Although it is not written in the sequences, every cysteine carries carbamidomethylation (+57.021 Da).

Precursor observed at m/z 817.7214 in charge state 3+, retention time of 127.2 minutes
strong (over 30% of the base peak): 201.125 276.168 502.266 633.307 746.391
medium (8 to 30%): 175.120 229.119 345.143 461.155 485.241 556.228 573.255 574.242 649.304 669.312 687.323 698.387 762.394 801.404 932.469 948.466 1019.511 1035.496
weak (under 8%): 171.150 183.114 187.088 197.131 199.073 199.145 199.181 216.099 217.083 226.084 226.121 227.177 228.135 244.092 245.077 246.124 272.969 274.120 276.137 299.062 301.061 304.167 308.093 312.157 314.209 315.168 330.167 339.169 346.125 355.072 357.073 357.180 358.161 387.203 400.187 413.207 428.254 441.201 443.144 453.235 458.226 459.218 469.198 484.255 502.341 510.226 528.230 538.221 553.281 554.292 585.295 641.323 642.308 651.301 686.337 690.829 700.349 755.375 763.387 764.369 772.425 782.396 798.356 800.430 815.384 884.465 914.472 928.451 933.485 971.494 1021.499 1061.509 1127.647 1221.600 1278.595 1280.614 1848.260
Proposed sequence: DITNEIELNM[Oxidation]GWSWLMPETR
ID confidence: 0.70
Competing matches: DITNEIELNMGWSWLM[Oxidation]PETR (0.15); DITNEIELNMGWSW[Oxidation]LMPETR (0.05)
The doubt is over which residue is modified.
Ion assignments (first sequence):
502.266  y4
633.307  y5
201.125  a2
276.168  y2
746.391  y6
1019.511  y8
573.255  b5
556.228  b5-NH3
669.312  b6-NH3
229.119  b2
175.120  y1
932.469  y7
345.143  internal-TNE
485.241  y4-NH3
216.099  internal-TN
458.226  y7-NH3²⁺
339.169  internal-NEI-H2O
357.180  internal-NEI
274.120  internal-WS
686.337  b6
312.157  b3-H2O
244.092  internal-NE
226.084  internal-NE-H2O
228.135  internal-LN
815.384  b7
387.203  y3-H2O
914.472  y7-H2O
1061.509  y17²⁺
798.356  b7-NH3
246.124  internal-WS-CO
484.255  y4-H2O
330.167  b3

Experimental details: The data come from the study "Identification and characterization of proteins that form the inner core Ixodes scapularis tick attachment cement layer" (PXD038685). Species in the dataset: Ixodes scapularis and Oryctolagus cuniculus. Recorded for this sample: extract: urea protein extract, trypsin digest. Cleaved with trypsin. Instrument = Q Exactive HF.